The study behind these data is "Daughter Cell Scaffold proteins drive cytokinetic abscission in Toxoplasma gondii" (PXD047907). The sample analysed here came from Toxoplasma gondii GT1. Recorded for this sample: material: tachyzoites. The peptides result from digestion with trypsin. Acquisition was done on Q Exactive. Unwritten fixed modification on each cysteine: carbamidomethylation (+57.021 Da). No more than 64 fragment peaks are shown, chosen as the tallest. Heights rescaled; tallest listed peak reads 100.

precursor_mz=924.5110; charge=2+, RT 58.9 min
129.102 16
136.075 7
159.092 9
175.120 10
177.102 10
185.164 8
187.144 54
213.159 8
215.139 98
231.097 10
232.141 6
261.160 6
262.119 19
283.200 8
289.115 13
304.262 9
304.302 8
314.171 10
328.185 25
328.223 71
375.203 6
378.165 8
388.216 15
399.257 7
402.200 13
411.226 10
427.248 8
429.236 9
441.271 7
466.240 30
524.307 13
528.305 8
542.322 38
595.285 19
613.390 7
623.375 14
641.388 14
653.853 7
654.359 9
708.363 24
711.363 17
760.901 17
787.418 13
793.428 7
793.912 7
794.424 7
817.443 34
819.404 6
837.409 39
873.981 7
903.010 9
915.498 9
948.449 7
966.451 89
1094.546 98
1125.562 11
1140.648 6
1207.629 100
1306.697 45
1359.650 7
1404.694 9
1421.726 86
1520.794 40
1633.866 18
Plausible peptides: {"TLLVDVLKEELESFGR": "very high, 99%"}
Elemental formula: C83H138N20O27
Monoisotopic mass: 1847.0040 Da
Bonds covered: 14 of 15
Protein: Toxolysin TLN4 (TGGT1_206510, S7UUS1)
Position in protein: 777-792
Organism: Toxoplasma gondii
Stretches of unproven order: S13-F14
Annotation:
  1207.629 y10
  1094.546 y9
  215.139 b2
  966.451 y8
  1421.726 y12
  328.223 b3
  187.144 a2
  1306.697 y11
  1520.794 y13
  837.409 y7
  542.322 b5
  817.443 y14^2
  466.240 y4
  328.185 internal-LVD
  708.363 y6
  595.285 y5
  1633.866 y14
  711.363 y12^2
  760.901 y13^2
  641.388 b6
  623.375 b6-H2O
  524.307 b5-H2O
  175.120 y1
  314.171 internal-VDV
  654.359 y11^2 iso1
  1404.694 y12-NH3
  915.498 precursor-H2O^2
  185.164 internal-LV-CO
  213.159 internal-LV
  653.853 y11^2
  948.449 y8-H2O
  441.271 internal-LLVD
  873.981 y15^2
  613.390 a6
  1140.648 b10
  819.404 y7-H2O
  232.141 y2